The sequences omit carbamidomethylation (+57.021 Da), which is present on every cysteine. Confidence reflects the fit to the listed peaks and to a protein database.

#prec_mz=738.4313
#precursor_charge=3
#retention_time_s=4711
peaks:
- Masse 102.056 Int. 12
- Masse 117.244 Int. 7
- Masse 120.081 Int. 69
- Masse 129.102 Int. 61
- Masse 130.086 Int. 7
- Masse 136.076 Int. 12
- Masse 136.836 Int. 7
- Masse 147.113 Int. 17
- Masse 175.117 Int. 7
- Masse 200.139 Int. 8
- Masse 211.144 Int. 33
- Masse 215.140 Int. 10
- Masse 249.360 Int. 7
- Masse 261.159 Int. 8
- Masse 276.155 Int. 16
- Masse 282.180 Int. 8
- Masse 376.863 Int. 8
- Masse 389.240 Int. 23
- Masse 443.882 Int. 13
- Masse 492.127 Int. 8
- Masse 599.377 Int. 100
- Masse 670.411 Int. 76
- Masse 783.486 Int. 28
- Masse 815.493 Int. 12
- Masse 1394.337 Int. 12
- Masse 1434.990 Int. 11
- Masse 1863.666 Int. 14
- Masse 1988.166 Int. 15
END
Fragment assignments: y1 +K = 147.113, y2 +E = 276.155, y3 +L = 389.240, y5 +PL = 599.377, y6 +A = 670.411, y7 +L = 783.486, b2 +AK = 200.139, b7 = 815.493, y1-18 = 129.102, y1-17 = 130.086, PL internal = 211.144, IF internal = 261.159, LAP internal = 282.180, imm(E) = 102.056, imm(F) = 120.081
Best candidate: AKEIFLLAGTGTDLLAPLLEK
Confidence: very likely
Other contenders: none in contention
Modified residues: none
Molecular formula: C103H173N23O30
Theoretical neutral mass: 2212.2719 Da
Precursor error: +0.1 ppm
Matched intensity: 79%
Protein match: UDP-N-acetylmuramoylalanine--D-glutamate ligase (murD, A0AAE6IUK7)
Protein positions: 399-419
Stretches of unproven order: A1-K2, E3-L7, A8-L14, P17-L18

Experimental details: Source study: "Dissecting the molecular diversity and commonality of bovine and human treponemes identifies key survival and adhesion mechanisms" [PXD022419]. Sample details: material: cell pellet. The digestion used trypsin. Instrument | Q Exactive.